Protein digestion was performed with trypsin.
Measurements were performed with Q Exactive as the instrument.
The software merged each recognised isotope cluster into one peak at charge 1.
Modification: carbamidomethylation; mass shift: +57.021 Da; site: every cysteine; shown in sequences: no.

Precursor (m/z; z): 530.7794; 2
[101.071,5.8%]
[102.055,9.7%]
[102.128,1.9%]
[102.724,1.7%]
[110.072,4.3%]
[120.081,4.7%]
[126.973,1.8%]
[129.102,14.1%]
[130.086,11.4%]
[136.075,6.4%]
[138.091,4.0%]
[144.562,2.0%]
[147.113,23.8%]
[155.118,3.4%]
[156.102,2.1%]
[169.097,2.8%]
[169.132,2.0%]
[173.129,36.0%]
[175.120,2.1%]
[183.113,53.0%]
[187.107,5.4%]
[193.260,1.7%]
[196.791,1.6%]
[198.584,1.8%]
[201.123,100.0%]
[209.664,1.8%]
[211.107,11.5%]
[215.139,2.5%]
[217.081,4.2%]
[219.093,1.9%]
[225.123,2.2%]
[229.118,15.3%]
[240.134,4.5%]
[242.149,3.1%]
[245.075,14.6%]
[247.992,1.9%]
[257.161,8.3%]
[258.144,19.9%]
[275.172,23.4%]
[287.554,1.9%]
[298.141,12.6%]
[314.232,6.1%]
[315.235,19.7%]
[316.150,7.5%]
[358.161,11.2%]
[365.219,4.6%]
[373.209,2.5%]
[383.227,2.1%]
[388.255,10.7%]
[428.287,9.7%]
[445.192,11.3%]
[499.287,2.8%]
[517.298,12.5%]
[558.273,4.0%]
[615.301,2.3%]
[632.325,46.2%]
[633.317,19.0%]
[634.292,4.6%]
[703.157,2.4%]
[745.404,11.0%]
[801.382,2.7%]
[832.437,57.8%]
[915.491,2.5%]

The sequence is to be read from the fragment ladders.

The precursor is at m/z 530.7794, its charge is 2+, and its neutral mass is 1059.544 Da.

Here is the y series, read from the C-terminus and starting from water plus a proton (19.018):
y1 147.113: +128.095 = K
y2 275.172: +128.059 = Q
y3 388.255: +113.083 = L/I
y4 517.298: +129.043 = E
y5 632.325: +115.027 = D
y6 745.404: +113.079 = L/I
y7 832.437: +87.033 = S
Spacing between the final y ion and MH+: 228.11 = a gap, perhaps D + L/I, or E + V

b ions in order from the N-terminus, measured from a proton (1.007):
b2 229.118: +228.111 = a gap, perhaps D + L/I, or E + V, or M + P
b3 316.150: +87.032 = S

So far the sequence reads {228.111}SLDELQK, with masses in place of the unread parts. Read L as L or I.

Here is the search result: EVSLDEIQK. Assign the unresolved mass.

228.111 = EV (calculated 228.111)
Peptide mass: 1059.545 Da (calculated).

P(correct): 99%
Assignments: a2 = 201.12; y7 = 832.44; y5 = 632.33; y1 = 147.11; y2 = 275.17; y2-17 = 258.14; b2 = 229.12; int DE = 245.08; y1-18 = 129.10; b3-18 = 298.14; y4 = 517.30; b2-18 = 211.11; y1-17 = 130.09; int SLDE = 445.19; int LDE = 358.16; y6 = 745.40; y3 = 388.26; a1 = 102.06; y2-18 = 257.16; b3 = 316.15; immonium Q = 101.07; int VS = 187.11; int DE-28 = 217.08; int IQ = 242.15; int VS-18 = 169.10; y4-18 = 499.29; y6^2 = 373.21; y5-17 = 615.30